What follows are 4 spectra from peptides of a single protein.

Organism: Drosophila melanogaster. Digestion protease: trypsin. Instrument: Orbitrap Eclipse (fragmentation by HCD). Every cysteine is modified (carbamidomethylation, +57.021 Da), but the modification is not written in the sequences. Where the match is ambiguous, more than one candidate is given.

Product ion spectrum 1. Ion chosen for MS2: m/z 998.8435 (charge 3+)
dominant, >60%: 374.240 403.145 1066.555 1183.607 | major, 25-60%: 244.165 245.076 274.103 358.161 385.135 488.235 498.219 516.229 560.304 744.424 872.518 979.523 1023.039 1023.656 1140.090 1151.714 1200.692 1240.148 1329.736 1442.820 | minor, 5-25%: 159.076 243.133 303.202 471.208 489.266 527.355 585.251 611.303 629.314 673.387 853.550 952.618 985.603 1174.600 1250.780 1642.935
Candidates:
* SADELLSFSSGEESLLESQIKAIADAGVK	0.99
Peaks accounted for: b2+ = 159.076, int. EL = 243.133, int. DE = 245.076, b3+ = 274.103, y3+ = 303.202, int. DEL = 358.161, y4+ = 374.240, b4-H2O+ = 385.135, b4+ = 403.145, a5+ = 488.235, y5+ = 489.266, b5-H2O+ = 498.219, b5+ = 516.229, y6+ = 560.304, b6-H2O+ = 611.303, b6+ = 629.314, y7+ = 673.387, y8+ = 744.424, y9+ = 872.518, y19++ = 979.523, y10+ = 985.603, y20++ = 1023.039, y21++ = 1066.555, y22++ = 1140.090, y23-H2O++ = 1174.600, y23++ = 1183.607, y12+ = 1200.692, y24++ = 1240.148, y13+ = 1329.736, y14+ = 1442.820, y16+ = 1642.935
Probable co-eluting peptide: EAVWFLSNITAGNQSQVQAVINVGLLPK, charge 3, m/z 999.54; its peaks: y2+ = 244.165, y5+ = 527.355, y8+ = 853.550, y9+ = 952.618, y10+ = 1023.656, y11+ = 1151.714, y12+ = 1250.780

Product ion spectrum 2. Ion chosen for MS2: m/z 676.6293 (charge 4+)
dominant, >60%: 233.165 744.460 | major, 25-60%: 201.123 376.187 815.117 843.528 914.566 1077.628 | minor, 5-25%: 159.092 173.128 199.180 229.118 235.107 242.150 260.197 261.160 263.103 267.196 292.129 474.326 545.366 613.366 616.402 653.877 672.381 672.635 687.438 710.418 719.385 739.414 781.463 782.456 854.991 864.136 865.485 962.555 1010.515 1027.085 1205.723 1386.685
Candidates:
* LFDLYQSKFWGLKYAVGAAATILK	0.99
Peaks accounted for: imm. W = 159.092, int. DL-CO = 201.123, int. DL = 229.118, a2+ = 233.165, int. YA = 235.107, y2+ = 260.197, b2+ = 261.160, int. FD = 263.103, int. YQ = 292.129, b3+ = 376.187, y4+ = 474.326, y5+ = 545.366, y6+ = 616.402, y7+ = 687.438, y8+ = 744.460, y15++ = 781.463, y22+++ = 815.117, y9+ = 843.528, y16++ = 854.991, y23+++ = 864.136, y10+ = 914.566, y18++ = 962.555, y11+ = 1077.628, y12+ = 1205.723

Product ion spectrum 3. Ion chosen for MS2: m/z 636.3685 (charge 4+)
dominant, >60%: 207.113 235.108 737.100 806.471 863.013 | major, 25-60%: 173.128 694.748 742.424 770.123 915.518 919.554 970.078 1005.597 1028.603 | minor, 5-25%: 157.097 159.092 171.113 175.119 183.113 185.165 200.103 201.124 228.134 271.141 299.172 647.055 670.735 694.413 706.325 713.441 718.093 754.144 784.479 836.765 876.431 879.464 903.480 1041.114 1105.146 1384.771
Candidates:
* YAVGAAATILKVDQIIMAKRAGGPK	0.99
Peaks accounted for: int. VG = 157.097, int. AV = 171.113, int. GAA = 200.103, a2+ = 207.113, int. AVG = 228.134, b2+ = 235.108, int. GAAA = 271.141, int. AVGA = 299.172, y18+++ = 647.055, y19+++ = 670.735, y20+++ = 694.413, y20+++ iso1 = 694.748, y7+ = 713.441, y21+++ = 718.093, y22+++ = 737.100, y14++ = 742.424, y23+++ = 770.123, y8+ = 784.479, y15++ = 806.471, y16++ = 863.013, y9+ = 915.518, y17++ = 919.554, y18++ = 970.078, y19++ = 1005.597, y10+ = 1028.603, y20++ = 1041.114, y22++ = 1105.146, y13+ = 1384.771

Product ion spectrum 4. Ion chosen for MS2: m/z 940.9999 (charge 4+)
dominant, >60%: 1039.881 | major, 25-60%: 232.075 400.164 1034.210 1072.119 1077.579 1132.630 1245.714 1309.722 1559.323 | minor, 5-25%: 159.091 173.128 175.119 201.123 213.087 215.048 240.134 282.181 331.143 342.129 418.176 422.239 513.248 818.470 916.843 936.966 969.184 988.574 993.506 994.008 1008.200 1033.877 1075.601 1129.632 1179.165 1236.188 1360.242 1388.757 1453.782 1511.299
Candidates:
* ACVSILPDEGTFNVDNIRICKILGSGLTKSEVVR	0.99
Peaks accounted for: int. SI-CO = 173.128, y1+ = 175.119, int. SI = 201.123, int. PD = 213.087, b2+ = 232.075, b3+ = 331.143, int. PDE = 342.129, b4-H2O+ = 400.164, b4+ = 418.176, b5-H2O+ = 513.248, y7+ = 818.470, y26+++ = 969.184, y9+ = 988.574, y28+++ = 1039.881, y19++ = 1072.119, y10+ = 1075.601, y29+++ = 1077.579, y20++ = 1129.632, y11+ = 1132.630, y21++ = 1179.165, y22++ = 1236.188, y12+ = 1245.714, y23++ = 1309.722, y24++ = 1360.242, y25++ = 1388.757, y28++ = 1559.323

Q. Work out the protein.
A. T-complex protein 1 subunit theta (CCT8, Q7K3J0).

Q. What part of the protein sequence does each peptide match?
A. ACVSILPDEGTFNVDNIRICKILGSGLTKSEVVR (186-219), SADELLSFSSGEESLLESQIKAIADAGVK (261-289), LFDLYQSKFWGLKYAVGAAATILK (498-521), YAVGAAATILKVDQIIMAKRAGGPK (511-535).

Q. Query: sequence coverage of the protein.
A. That is 101 of 546 residues, so 18%.